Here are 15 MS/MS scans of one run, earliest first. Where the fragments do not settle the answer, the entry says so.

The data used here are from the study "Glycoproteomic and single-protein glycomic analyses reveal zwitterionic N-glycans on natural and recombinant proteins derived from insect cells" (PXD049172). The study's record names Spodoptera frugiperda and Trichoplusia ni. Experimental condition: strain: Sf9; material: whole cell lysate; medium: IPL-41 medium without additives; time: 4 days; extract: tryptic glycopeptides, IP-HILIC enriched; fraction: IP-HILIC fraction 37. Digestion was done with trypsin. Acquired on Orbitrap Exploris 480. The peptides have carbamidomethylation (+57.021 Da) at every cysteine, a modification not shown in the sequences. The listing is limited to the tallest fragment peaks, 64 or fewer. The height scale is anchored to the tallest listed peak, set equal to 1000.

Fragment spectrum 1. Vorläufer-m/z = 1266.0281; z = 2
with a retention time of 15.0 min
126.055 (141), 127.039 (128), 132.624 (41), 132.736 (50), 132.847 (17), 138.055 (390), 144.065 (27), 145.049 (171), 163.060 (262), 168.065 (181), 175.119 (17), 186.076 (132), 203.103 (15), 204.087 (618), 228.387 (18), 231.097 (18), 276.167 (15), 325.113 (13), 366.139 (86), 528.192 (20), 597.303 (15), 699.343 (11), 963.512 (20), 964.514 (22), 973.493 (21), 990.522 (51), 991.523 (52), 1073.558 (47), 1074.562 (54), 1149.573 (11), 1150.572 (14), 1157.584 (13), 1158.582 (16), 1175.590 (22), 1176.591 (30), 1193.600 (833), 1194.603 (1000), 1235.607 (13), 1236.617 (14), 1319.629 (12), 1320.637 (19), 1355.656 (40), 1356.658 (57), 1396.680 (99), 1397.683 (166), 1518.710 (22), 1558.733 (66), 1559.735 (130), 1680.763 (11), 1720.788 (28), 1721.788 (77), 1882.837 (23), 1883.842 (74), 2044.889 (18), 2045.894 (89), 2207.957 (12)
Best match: TESALN(HexNAc2Hex7)VTR - fairly confident, 90%
Labelled peaks: 175.119 y1, 276.167 y2, 231.097 b2, 203.103 a2, 138.055 HexNAc fragment, 144.065 HexNAc fragment, 168.065 HexNAc-2H2O, 186.076 HexNAc-H2O, 204.087 HexNAc, 366.139 HexHexNAc, 528.192 Hex2HexNAc, 597.303 Y1++, 990.522 Y0, 1193.600 Y1, 1396.680 Y2, 1558.733 Y3, 1720.788 Y4, 1882.837 Y5, 991.523 Y0 M+1, 1194.603 Y1 M+1, 1397.683 Y2 M+1

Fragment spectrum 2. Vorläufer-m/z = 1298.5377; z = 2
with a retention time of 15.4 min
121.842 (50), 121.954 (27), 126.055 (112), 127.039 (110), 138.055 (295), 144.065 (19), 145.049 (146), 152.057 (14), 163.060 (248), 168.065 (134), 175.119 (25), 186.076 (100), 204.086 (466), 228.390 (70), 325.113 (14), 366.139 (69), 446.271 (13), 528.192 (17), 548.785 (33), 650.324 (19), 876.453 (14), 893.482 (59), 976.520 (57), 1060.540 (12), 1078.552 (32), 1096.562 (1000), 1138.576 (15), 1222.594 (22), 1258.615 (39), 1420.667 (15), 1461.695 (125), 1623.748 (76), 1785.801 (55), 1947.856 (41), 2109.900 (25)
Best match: FSN(HexNAc2Hex8)VTAVR - fairly confident, 90%
Labelled peaks: 175.119 y1, 446.271 y4, 138.055 HexNAc fragment, 144.065 HexNAc fragment, 168.065 HexNAc-2H2O, 186.076 HexNAc-H2O, 204.086 HexNAc, 366.139 HexHexNAc, 528.192 Hex2HexNAc, 548.785 Y1++, 650.324 Y2++, 893.482 Y0, 1096.562 Y1, 1461.695 Y3, 1623.748 Y4, 1785.801 Y5

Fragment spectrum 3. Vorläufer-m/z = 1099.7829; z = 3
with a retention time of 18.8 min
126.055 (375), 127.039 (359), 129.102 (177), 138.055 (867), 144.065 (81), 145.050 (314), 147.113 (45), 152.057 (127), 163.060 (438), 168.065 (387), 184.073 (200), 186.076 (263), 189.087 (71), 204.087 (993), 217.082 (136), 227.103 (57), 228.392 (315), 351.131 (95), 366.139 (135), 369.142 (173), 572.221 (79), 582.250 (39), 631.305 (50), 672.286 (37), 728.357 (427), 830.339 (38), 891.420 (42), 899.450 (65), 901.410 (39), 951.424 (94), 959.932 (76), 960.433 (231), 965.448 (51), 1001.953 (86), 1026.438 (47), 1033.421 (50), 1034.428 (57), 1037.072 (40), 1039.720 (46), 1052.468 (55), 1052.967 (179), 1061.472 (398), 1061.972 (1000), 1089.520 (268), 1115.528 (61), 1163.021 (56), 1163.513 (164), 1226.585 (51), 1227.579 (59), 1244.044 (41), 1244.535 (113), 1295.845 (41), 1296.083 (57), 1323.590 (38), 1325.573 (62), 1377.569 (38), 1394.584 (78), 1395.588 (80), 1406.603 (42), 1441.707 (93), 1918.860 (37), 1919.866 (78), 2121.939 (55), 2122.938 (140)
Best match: ENYN(HexNAc2Hex6)ATHPTYPPSANDK - fairly confident, 90%
Labelled peaks: 147.113 y1, 631.305 y6, 728.357 y7, 891.420 y8, 1089.520 y10, 1226.585 y11, 830.339 b7, 129.102 y1-H2O, 138.055 HexNAc fragment, 144.065 HexNAc fragment, 168.065 HexNAc-2H2O, 186.076 HexNAc-H2O, 204.087 HexNAc, 366.139 HexHexNAc, 959.932 Y0++, 1061.472 Y1++, 1163.021 Y2++, 1244.044 Y3++, 1918.860 Y0, 2121.939 Y1, 582.250 int(PPSAND), 1227.579 y11 M+1, 1919.866 Y0 M+1

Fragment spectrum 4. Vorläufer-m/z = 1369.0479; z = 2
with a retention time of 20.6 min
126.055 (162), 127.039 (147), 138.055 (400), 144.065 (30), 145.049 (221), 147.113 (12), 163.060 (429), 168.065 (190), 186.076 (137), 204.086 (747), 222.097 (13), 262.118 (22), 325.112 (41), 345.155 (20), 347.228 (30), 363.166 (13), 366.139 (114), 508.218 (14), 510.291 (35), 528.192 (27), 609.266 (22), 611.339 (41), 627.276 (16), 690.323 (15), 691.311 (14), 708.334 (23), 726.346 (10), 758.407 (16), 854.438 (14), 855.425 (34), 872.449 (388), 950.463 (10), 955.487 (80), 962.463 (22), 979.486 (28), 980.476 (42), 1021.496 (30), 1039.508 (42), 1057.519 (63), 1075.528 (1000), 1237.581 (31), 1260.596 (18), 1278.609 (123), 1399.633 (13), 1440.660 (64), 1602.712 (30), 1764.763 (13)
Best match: N(HexNAc2Hex9)FTYTVK - fairly confident, 90%
Labelled peaks: 147.113 y1, 347.228 y3, 510.291 y4, 611.339 y5, 758.407 y6, 262.118 b2, 363.166 b3, 627.276 b5, 726.346 b6, 345.155 b3-H2O, 508.218 b4-H2O, 609.266 b5-H2O, 708.334 b6-H2O, 138.055 HexNAc fragment, 144.065 HexNAc fragment, 168.065 HexNAc-2H2O, 186.076 HexNAc-H2O, 204.086 HexNAc, 366.139 HexHexNAc, 528.192 Hex2HexNAc, 872.449 Y0, 1075.528 Y1, 1278.609 Y2, 1440.660 Y3, 1602.712 Y4, 1764.763 Y5

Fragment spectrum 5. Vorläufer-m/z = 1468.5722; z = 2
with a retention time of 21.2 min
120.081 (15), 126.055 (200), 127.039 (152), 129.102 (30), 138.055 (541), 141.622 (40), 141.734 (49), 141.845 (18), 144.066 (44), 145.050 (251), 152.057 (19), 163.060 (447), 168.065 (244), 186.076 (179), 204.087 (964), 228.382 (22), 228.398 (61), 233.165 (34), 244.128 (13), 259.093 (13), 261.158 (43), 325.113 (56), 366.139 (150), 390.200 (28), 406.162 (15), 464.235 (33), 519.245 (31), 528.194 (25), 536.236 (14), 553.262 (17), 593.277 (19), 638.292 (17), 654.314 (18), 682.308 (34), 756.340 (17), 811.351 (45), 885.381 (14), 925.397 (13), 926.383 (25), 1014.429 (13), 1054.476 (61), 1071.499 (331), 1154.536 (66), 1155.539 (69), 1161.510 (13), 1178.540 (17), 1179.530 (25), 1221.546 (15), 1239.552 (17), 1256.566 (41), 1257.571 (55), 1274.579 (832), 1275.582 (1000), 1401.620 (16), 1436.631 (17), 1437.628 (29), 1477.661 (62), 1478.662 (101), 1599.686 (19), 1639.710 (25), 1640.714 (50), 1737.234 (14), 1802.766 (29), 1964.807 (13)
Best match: LFEEYEN(HexNAc2Hex9)K - fairly confident, 90%
Labelled peaks: 553.262 y4, 261.158 b2, 390.200 b3, 519.245 b4, 682.308 b5, 811.351 b6, 925.397 b7, 129.102 y1-H2O, 244.128 y2-NH3, 536.236 y4-NH3, 233.165 a2, 654.314 a5, 138.055 HexNAc fragment, 144.066 HexNAc fragment, 168.065 HexNAc-2H2O, 186.076 HexNAc-H2O, 204.087 HexNAc, 366.139 HexHexNAc, 528.194 Hex2HexNAc, 1071.499 Y0, 1274.579 Y1, 1477.661 Y2, 1639.710 Y3, 259.093 int(EE), 406.162 int(FEE), 120.081 immonium F, 1275.582 Y1 M+1, 1478.662 Y2 M+1

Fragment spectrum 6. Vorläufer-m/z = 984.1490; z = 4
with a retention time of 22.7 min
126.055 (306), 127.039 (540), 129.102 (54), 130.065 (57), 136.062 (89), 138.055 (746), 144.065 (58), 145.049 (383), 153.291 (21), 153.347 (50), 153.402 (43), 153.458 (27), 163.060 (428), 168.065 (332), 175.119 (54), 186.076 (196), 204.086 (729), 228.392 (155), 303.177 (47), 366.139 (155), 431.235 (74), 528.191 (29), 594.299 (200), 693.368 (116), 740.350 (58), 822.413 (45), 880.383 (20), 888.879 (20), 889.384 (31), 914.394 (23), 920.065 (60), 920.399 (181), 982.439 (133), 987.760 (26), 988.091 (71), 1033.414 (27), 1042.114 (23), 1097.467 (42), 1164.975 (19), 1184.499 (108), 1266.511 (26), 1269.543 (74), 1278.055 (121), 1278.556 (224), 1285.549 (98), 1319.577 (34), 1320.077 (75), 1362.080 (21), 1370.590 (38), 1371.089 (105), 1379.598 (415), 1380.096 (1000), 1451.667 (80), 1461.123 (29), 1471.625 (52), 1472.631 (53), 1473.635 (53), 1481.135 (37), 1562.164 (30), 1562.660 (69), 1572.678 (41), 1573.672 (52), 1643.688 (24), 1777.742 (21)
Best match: KVCTNHN(HexNAc2Hex6)ETWTSDCEVYQQR - fairly confident, 90%
Labelled peaks: 175.119 y1, 303.177 y2, 431.235 y3, 594.299 y4, 693.368 y5, 822.413 y6, 982.439 y7, 1097.467 y8, 1184.499 y9, 1285.549 y10, 1471.625 y11, 1572.678 y12, 740.350 b6, 1573.672 b13, 138.055 HexNAc fragment, 144.065 HexNAc fragment, 168.065 HexNAc-2H2O, 186.076 HexNAc-H2O, 204.086 HexNAc, 366.139 HexHexNAc, 528.191 Hex2HexNAc, 920.065 Y1+++, 987.760 Y2+++, 1278.055 Y0++, 1379.598 Y1++, 1481.135 Y2++, 1562.164 Y3++, 920.399 Y1+++ M+1, 988.091 Y2+++ M+1, 1278.556 Y0++ M+1, 1380.096 Y1++ M+1, 1472.631 y11 M+1, 1473.635 y11 M+2, 1562.660 Y3++ M+1

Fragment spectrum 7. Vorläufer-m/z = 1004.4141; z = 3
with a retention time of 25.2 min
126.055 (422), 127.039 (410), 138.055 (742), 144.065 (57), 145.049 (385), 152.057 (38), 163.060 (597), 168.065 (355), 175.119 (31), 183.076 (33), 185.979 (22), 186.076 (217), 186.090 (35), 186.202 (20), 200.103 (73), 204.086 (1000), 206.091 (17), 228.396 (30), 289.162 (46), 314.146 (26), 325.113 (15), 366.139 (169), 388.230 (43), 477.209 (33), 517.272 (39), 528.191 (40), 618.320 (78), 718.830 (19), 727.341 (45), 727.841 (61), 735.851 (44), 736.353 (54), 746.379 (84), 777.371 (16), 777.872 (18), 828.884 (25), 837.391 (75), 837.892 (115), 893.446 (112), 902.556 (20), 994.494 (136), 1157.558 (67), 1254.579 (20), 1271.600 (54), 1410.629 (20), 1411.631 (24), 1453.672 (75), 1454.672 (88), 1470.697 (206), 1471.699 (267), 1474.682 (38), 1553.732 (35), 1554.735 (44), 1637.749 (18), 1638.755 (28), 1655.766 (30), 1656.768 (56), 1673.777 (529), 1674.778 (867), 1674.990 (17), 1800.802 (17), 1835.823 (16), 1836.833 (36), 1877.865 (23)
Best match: AQN(HexNAc2Hex7)YTFQTEVNR - fairly confident, 90%
Labelled peaks: 175.119 y1, 289.162 y2, 388.230 y3, 517.272 y4, 618.320 y5, 746.379 y6, 893.446 y7, 994.494 y8, 1157.558 y9, 1271.600 y10, 200.103 b2, 314.146 b3, 477.209 b4, 1254.579 y10-NH3, 183.076 b2-NH3, 138.055 HexNAc fragment, 144.065 HexNAc fragment, 168.065 HexNAc-2H2O, 186.076 HexNAc-H2O, 204.086 HexNAc, 366.139 HexHexNAc, 528.191 Hex2HexNAc, 735.851 Y0++, 837.391 Y1++, 1470.697 Y0, 1673.777 Y1, 736.353 Y0++ M+1, 837.892 Y1++ M+1, 1471.699 Y0 M+1, 1674.778 Y1 M+1

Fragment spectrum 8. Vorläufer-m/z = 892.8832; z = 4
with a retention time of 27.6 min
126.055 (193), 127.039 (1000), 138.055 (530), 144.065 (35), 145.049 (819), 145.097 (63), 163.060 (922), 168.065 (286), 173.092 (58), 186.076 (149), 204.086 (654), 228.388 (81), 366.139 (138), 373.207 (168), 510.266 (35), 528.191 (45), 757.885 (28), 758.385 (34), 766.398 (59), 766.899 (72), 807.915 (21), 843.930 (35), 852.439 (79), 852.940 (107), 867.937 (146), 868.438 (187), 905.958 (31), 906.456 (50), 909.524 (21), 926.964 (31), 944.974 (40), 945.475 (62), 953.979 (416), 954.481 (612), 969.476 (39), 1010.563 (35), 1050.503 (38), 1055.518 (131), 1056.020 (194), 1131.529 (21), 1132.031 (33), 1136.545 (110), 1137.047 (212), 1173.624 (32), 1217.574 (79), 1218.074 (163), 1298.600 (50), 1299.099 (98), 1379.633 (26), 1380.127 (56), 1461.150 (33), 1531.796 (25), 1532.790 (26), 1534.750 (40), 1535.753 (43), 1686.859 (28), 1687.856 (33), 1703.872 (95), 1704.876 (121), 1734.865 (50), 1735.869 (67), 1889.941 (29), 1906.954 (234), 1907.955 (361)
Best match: ATPFN(HexNAc2Hex9)YTTGKLHPEK - fairly confident, 90%
Labelled peaks: 373.207 y3, 510.266 y4, 1010.563 y9, 1173.624 y10, 1531.796 y13, 766.398 y13++, 173.092 b2, 757.885 y13-NH3++, 807.915 y14-H2O++, 145.097 a2, 138.055 HexNAc fragment, 144.065 HexNAc fragment, 168.065 HexNAc-2H2O, 186.076 HexNAc-H2O, 204.086 HexNAc, 366.139 HexHexNAc, 528.191 Hex2HexNAc, 852.439 Y0++, 953.979 Y1++, 1055.518 Y2++, 1136.545 Y3++, 1217.574 Y4++, 1298.600 Y5++, 1703.872 Y0, 1906.954 Y1, 758.385 y13-NH3++ M+1, 766.899 y13++ M+1, 852.940 Y0++ M+1, 954.481 Y1++ M+1, 1056.020 Y2++ M+1, 1137.047 Y3++ M+1, 1218.074 Y4++ M+1, 1299.099 Y5++ M+1, 1532.790 y13 M+1, 1704.876 Y0 M+1, 1907.955 Y1 M+1

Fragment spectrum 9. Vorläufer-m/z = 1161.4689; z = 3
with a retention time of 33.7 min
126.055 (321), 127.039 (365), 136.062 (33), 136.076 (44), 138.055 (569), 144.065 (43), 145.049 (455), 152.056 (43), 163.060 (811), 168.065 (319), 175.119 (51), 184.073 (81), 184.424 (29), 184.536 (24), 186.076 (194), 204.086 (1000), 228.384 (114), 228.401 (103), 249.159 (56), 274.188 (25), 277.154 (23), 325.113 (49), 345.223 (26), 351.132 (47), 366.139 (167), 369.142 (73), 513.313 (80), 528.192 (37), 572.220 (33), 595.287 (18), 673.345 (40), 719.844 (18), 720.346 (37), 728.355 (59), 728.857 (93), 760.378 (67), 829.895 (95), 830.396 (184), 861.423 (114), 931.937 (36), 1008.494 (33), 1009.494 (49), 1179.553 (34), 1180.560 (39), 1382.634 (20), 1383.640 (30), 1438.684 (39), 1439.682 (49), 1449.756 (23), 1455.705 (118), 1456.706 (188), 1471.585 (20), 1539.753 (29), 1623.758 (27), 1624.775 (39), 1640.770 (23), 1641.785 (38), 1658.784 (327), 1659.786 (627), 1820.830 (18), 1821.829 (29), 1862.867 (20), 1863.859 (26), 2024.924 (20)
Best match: LYGN(HexNAc2Hex10)FTSCPAAVR - fairly confident, 90%
Labelled peaks: 175.119 y1, 274.188 y2, 345.223 y3, 513.313 y5, 673.345 y6, 760.378 y7, 861.423 y8, 1008.494 y9, 1179.553 y11, 277.154 b2, 595.287 b5, 249.159 a2, 138.055 HexNAc fragment, 144.065 HexNAc fragment, 168.065 HexNAc-2H2O, 186.076 HexNAc-H2O, 204.086 HexNAc, 366.139 HexHexNAc, 528.192 Hex2HexNAc, 728.355 Y0++, 829.895 Y1++, 1455.705 Y0, 1658.784 Y1, 136.076 immonium Y, 728.857 Y0++ M+1, 830.396 Y1++ M+1, 1180.560 y11 M+1, 1456.706 Y0 M+1, 1659.786 Y1 M+1

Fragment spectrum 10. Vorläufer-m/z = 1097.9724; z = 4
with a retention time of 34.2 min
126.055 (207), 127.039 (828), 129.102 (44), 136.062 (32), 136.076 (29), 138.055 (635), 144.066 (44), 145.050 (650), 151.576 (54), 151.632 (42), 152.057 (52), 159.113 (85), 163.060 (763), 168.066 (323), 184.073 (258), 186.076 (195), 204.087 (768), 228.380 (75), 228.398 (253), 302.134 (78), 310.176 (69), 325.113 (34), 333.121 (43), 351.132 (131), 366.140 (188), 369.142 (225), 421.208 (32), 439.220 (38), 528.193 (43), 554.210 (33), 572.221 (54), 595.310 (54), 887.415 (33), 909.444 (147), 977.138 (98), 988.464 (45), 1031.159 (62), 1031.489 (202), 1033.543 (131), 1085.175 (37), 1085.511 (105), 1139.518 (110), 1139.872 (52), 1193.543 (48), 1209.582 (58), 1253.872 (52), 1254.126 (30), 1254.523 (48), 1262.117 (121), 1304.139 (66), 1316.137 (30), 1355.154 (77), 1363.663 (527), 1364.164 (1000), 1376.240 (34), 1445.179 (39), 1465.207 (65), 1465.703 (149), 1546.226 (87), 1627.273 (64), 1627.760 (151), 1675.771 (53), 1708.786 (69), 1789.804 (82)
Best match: SVDITNGVKHPN(HexNAc2Hex9)SSVTYEGVEYK as its M+1 isotope - fairly confident, 90%
Labelled peaks: 310.176 y2, 439.220 y3, 595.310 y5, 887.415 y7, 988.464 y8, 302.134 b3, 129.102 y1-H2O, 421.208 y3-H2O, 1033.543 b10-H2O, 159.113 a2, 138.055 HexNAc fragment, 144.066 HexNAc fragment, 168.066 HexNAc-2H2O, 186.076 HexNAc-H2O, 204.087 HexNAc, 366.140 HexHexNAc, 528.193 Hex2HexNAc, 909.444 Y1+++, 977.138 Y2+++, 1031.159 Y3+++, 1085.175 Y4+++, 1262.117 Y0++, 1363.663 Y1++, 1465.207 Y2++, 1546.226 Y3++, 136.076 immonium Y, 1031.489 Y3+++ M+1, 1085.511 Y4+++ M+1, 1364.164 Y1++ M+1, 1465.703 Y2++ M+1

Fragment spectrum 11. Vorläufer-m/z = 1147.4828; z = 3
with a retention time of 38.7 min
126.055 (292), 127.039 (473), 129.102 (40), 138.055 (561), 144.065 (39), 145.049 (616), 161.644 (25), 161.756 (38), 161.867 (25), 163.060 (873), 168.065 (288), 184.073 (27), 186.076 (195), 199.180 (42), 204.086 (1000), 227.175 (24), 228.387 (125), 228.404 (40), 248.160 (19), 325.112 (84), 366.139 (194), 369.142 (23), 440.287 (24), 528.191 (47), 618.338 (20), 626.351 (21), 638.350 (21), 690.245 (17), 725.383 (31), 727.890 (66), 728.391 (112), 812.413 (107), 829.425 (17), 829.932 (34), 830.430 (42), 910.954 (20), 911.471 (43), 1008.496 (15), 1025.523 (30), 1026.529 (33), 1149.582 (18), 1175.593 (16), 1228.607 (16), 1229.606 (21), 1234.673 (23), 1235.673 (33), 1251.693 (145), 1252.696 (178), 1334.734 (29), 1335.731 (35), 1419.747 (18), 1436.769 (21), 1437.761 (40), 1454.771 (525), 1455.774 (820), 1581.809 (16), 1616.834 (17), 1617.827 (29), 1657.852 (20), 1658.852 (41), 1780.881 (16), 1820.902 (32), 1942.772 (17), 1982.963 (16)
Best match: LLN(HexNAc2Hex11)VSSNYLTK - fairly confident, 90%
Labelled peaks: 248.160 y2, 638.350 y5, 725.383 y6, 812.413 y7, 1025.523 y9, 227.175 b2, 440.287 b4, 728.391 b7, 129.102 y1-H2O, 1008.496 y9-NH3, 199.180 a2, 138.055 HexNAc fragment, 144.065 HexNAc fragment, 168.065 HexNAc-2H2O, 186.076 HexNAc-H2O, 204.086 HexNAc, 366.139 HexHexNAc, 528.191 Hex2HexNAc, 626.351 Y0++, 727.890 Y1++, 829.425 Y2++, 1251.693 Y0, 1454.771 Y1, 1657.852 Y2, 829.932 Y2++ M+1, 830.430 Y2++ M+2, 1026.529 y9 M+1, 1252.696 Y0 M+1, 1455.774 Y1 M+1

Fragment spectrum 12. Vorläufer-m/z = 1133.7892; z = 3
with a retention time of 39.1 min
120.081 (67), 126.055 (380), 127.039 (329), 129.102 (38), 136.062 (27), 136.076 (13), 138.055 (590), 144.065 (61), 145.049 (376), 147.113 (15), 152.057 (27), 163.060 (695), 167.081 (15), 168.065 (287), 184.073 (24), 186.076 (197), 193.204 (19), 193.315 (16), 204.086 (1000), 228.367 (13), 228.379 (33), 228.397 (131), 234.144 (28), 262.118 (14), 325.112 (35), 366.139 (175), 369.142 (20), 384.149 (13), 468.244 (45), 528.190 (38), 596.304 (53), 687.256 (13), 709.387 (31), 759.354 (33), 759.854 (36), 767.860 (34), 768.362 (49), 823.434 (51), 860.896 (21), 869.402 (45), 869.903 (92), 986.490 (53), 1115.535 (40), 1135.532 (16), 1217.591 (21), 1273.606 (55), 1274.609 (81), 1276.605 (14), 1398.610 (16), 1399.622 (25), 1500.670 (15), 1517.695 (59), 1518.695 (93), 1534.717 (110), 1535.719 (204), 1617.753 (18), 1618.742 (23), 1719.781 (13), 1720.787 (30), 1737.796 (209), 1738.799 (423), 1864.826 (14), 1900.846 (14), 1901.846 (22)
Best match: FN(HexNAc2Hex9)GTEYNIQSFSK - fairly confident, 90%
Labelled peaks: 147.113 y1, 234.144 y2, 468.244 y4, 596.304 y5, 709.387 y6, 823.434 y7, 986.490 y8, 1115.535 y9, 1273.606 y11, 262.118 b2, 129.102 y1-H2O, 138.055 HexNAc fragment, 144.065 HexNAc fragment, 168.065 HexNAc-2H2O, 186.076 HexNAc-H2O, 204.086 HexNAc, 366.139 HexHexNAc, 528.190 Hex2HexNAc, 767.860 Y0++, 869.402 Y1++, 1534.717 Y0, 1737.796 Y1, 120.081 immonium F, 136.076 immonium Y, 768.362 Y0++ M+1, 869.903 Y1++ M+1, 1274.609 y11 M+1, 1738.799 Y1 M+1

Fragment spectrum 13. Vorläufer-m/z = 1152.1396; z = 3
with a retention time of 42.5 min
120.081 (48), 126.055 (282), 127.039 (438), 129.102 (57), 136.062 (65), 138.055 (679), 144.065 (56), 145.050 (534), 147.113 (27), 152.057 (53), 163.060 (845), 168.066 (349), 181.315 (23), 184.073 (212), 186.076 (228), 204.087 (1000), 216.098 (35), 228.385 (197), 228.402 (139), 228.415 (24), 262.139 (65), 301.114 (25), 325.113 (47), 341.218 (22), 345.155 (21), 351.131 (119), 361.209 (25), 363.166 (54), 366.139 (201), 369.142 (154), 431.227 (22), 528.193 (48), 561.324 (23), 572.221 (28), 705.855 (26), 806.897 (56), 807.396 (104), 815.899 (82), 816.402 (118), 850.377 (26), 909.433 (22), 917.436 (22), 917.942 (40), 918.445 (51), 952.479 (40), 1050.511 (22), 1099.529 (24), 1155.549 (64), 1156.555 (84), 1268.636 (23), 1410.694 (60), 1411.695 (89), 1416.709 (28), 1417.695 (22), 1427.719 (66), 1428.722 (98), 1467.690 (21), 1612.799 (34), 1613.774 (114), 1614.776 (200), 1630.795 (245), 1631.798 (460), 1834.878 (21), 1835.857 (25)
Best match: QSFIGGNYSLVDK with an N-glycan of about 2027 Da, composition not settled - fairly confident, 90%
Labelled peaks: 147.113 y1, 262.139 y2, 361.209 y3, 561.324 y5, 952.479 y9, 216.098 b2, 363.166 b3, 129.102 y1-H2O, 345.155 b3-H2O, 850.377 b8-NH3, 138.055 HexNAc fragment, 144.065 HexNAc fragment, 168.066 HexNAc-2H2O, 186.076 HexNAc-H2O, 204.087 HexNAc, 366.139 HexHexNAc, 528.193 Hex2HexNAc, 815.899 Y1++, 917.436 Y2++, 1427.719 Y0, 1630.795 Y1, 120.081 immonium F, 816.402 Y1++ M+1, 917.942 Y2++ M+1, 918.445 Y2++ M+2, 1428.722 Y0 M+1, 1631.798 Y1 M+1

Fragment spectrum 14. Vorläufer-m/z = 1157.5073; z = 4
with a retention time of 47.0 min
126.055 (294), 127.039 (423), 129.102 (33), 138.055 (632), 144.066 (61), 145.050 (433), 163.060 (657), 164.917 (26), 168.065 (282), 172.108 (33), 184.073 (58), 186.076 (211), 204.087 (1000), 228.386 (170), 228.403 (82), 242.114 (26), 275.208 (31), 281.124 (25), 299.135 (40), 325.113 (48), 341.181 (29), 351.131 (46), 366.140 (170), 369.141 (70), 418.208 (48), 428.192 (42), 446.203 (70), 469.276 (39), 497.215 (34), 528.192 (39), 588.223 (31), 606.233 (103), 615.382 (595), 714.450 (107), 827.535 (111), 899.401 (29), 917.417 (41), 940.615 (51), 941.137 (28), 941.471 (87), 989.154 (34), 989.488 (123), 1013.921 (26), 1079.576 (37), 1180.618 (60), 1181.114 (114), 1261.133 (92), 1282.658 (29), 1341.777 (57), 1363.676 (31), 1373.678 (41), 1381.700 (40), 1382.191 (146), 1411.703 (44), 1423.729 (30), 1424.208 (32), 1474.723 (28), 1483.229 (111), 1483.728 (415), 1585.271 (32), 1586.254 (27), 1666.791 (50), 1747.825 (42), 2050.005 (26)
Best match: unassigned

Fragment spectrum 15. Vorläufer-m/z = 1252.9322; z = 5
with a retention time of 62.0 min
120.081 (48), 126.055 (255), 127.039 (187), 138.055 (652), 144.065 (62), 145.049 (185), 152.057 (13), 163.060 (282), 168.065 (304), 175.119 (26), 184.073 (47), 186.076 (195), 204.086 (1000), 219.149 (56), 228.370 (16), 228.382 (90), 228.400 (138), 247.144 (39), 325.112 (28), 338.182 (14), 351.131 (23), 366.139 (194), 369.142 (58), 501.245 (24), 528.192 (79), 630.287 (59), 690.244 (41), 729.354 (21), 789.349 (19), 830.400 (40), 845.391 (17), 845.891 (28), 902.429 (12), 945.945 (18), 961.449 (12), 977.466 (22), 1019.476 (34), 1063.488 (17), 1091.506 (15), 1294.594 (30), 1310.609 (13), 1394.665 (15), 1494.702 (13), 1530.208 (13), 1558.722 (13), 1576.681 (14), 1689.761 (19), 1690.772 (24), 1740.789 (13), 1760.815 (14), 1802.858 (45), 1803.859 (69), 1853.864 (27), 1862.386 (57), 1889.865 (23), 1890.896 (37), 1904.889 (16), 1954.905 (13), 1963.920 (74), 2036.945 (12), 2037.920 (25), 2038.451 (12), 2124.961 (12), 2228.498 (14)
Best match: unassigned